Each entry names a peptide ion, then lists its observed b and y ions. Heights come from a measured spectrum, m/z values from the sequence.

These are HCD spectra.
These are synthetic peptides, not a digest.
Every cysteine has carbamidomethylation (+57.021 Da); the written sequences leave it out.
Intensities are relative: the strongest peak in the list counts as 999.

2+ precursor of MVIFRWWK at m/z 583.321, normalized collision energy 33
147.113,310 y1 | 231.116,609 b2 | 333.192,70 y2 | 344.200,40 b3 | 411.724,20 y5(2+) | 468.266,300 y6(2+) | 517.800,190 y7(2+) | 519.271,40 y3 | 647.370,110 b5 | 675.373,100 y4
822.441,519 y5 | 833.449,100 b6 | 935.525,999 y6 | 1019.528,100 b7 | 1034.593,200 y7

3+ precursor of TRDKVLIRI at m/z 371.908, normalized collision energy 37
251.143,10 b4(2+) | 258.156,90 b2 | 288.203,450 y2 | 300.677,70 b5(2+) | 373.183,200 b3 | 401.287,999 y3 | 501.278,440 b4 | 514.371,519 y4 | 600.346,30 b5 | 613.440,70 y5

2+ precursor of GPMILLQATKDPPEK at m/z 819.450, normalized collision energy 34
147.113,90 y1 | 155.081,130 b2 | 286.122,180 b3 | 373.208,140 y3 | 399.206,120 b4 | 470.261,999 y4 | 512.290,80 b5 | 585.288,20 y5 | 625.374,40 b6 | 753.433,20 b7
814.430,40 y7 | 885.468,80 y8 | 1013.526,40 y9 | 1126.610,70 y10 | 1168.639,120 b11 | 1239.694,60 y11

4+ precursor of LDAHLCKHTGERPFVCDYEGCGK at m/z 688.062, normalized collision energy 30
147.113,174 y1 | 204.134,349 y2 | 229.118,476 b2 | 300.155,32 b3 | 364.165,127 y3 | 419.716,32 b7(2+) | 421.186,396 y4 | 437.214,285 b4 | 488.245,190 b8(2+) | 494.679,32 y8(2+)
538.769,174 b9(2+) | 637.942,555 y16(3+) | 641.310,32 b16(3+) | 679.652,301 b17(3+) | 680.640,222 y17(3+) | 710.329,143 b6 | 713.292,365 y6 | 733.984,349 y18(3+) | 744.324,79 y12(2+) | 771.678,809 y19(3+)
777.021,111 b19(3+) | 796.028,95 b20(3+) | 817.365,555 y20(3+) | 828.319,190 y7 | 831.912,32 b14(2+) | 837.356,698 y14(2+) | 841.044,523 y21(3+) | 879.386,745 y22(3+) | 881.446,63 b15(2+) | 887.880,999 y15(2+)
956.409,301 y16(2+) | 988.350,159 y8 | 1018.975,143 b17(2+) | 1100.507,159 b18(2+) | 1157.014,48 y19(2+)

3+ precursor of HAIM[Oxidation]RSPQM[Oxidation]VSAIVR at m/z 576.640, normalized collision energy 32
175.119,256 y1 | 209.103,999 b2 | 322.187,90 b3 | 356.682,64 b6(2+) | 458.309,26 y4 | 469.237,102 b8(2+) | 508.781,26 y9(2+) | 542.755,64 b9(2+) | 545.341,243 y5 | 592.289,51 b10(2+)
635.805,26 b11(2+) | 644.409,128 y6 | 671.324,90 b12(2+) | 703.866,141 y12(2+) | 727.866,64 b13(2+) | 760.408,551 y13(2+) | 791.444,26 y7 | 795.926,487 y14(2+)

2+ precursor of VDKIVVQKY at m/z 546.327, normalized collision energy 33
182.081,230 y1 | 215.103,160 b2 | 310.176,999 y2 | 343.198,370 b3 | 438.235,160 y3 | 439.279,500 y7(2+) | 456.282,899 b4 | 496.792,280 y8(2+) | 537.303,490 y4 | 555.350,589 b5
636.372,759 y5 | 654.419,320 b6 | 749.456,490 y6 | 782.477,130 b7 | 877.551,210 y7 | 910.572,30 b8 | 992.578,180 y8

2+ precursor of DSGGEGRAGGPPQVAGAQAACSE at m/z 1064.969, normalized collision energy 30
148.060,30 y1 | 235.092,210 y2 | 317.109,30 b4 | 395.123,999 y3 | 446.152,40 b5 | 466.160,230 y4 | 519.734,20 b12(2+) | 537.197,280 y5 | 583.763,210 b13(2+) | 633.297,220 b14(2+)
659.274,290 b7 | 665.256,240 y6 | 668.816,190 b15(2+) | 697.326,240 b16(2+) | 730.311,210 b8 | 732.845,230 b17(2+) | 736.293,70 y7 | 787.333,260 b9 | 793.315,180 y8 | 796.874,270 b18(2+)
832.393,559 b19(2+) | 842.397,50 y18(2+) | 844.354,759 b10 | 864.352,300 y9 | 867.911,180 b20(2+) | 941.407,160 b11 | 947.927,80 b21(2+) | 963.420,80 y10 | 1038.460,30 b12 | 1166.518,360 b13
1188.531,70 y12 | 1265.587,519 b14 | 1285.584,230 y13 | 1336.624,519 b15 | 1342.606,50 y14 | 1393.646,110 b16 | 1464.683,160 b17 | 1592.741,40 b18

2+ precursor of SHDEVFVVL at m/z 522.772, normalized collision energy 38
132.102,390 y1 | 225.098,390 b2 | 231.170,350 y2 | 340.125,310 b3 | 469.168,609 b4 | 568.236,999 b5 | 715.305,979 b6 | 814.373,270 b7

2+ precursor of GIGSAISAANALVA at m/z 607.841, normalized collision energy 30
171.113,20 b2 | 189.123,669 y2 | 228.134,20 b3 | 302.207,20 y3 | 386.203,60 b5 | 499.287,20 b6 | 657.357,50 b8 | 728.394,70 b9 | 842.437,330 b10 | 913.474,999 b11
987.547,50 y11 | 1026.558,240 b12

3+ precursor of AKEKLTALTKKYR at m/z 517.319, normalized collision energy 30
200.139,187 b2 | 329.182,125 b3 | 348.214,125 y5(2+) | 466.277,187 y3 | 490.798,125 y8(2+) | 547.340,250 y9(2+) | 594.372,125 y4 | 611.388,375 y10(2+) | 675.909,999 y11(2+) | 695.420,187 y5

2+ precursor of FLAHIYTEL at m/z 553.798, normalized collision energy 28
132.102,999 y1 | 261.160,90 b2 | 362.192,70 y3 | 373.205,30 b6(2+) | 423.721,60 y7(2+) | 469.256,370 b4 | 488.250,60 b8(2+) | 525.255,30 y4 | 582.340,599 b5 | 745.403,519 b6
775.398,30 y6 | 846.451,669 b7 | 959.520,40 y8 | 975.493,679 b8

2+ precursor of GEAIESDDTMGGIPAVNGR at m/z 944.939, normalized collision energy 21
175.119,19 y1 | 232.140,57 y2 | 258.108,75 b3 | 346.183,132 y3 | 371.193,38 b4 | 445.252,57 y4 | 500.235,38 b5 | 613.342,999 y6 | 726.426,38 y7 | 783.447,57 y8
817.321,19 b8 | 840.469,207 y9 | 971.509,75 y10 | 1049.409,75 b10 | 1072.557,57 y11 | 1106.431,38 b11 | 1163.452,57 b12 | 1187.584,38 y12 | 1276.536,283 b13 | 1302.611,38 y13
1389.643,132 y14 | 1518.685,75 y15 | 1543.694,38 b16